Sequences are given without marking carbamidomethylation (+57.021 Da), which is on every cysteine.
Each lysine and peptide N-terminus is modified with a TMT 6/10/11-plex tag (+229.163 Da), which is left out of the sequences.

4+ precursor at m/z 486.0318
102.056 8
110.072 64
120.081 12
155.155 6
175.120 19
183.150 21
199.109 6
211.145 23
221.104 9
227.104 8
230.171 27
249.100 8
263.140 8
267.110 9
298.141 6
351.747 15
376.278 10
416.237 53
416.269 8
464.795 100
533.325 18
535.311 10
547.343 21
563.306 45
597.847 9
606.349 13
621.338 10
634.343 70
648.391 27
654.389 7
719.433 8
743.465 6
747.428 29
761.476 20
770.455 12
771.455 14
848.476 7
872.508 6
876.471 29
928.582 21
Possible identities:
- ADFALEHPEAVKR | 99%
Elemental formula: C82[13C]8H143N21[15N]2O24
Theoretical neutral mass: 1940.0885 Da
Bonds covered: 9 of 12
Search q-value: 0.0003
Protein's organism: Desulfitobacterium hafniense
Precursor neutral mass: 1940.098 Da
Order not shown by the fragments: A1-D2, A10-K12
Matched peaks:
  102.056 immonium E
  110.072 immonium H
  120.081 immonium F
  175.120 y1+
  199.109 int PE-CO
  227.104 int PE
  230.171 tag ion
  249.100 int EH-H2O
  267.110 int EH
  298.141 int PEA
  351.747 y4++
  416.237 b2+
  416.269 y5++
  464.795 y6++
  533.325 y7++
  535.311 a3+
  563.306 b3+
  597.847 y8++
  606.349 a4+
  634.343 b4+
  654.389 y9++
  719.433 a5+
  747.428 b5+
  848.476 a6+
  876.471 b6+
  928.582 y6+

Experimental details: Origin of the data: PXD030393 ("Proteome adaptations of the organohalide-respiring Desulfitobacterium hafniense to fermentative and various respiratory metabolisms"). Organism(s): Desulfitobacterium hafniense DCB-2. Conditions of this sample: strain: DCB-2; material: cells; extract: OFF-Gel peptide fraction; fraction: 05. Digestion of the proteins employed trypsin. Instrument: Orbitrap Fusion Lumos (fragmentation by HCD).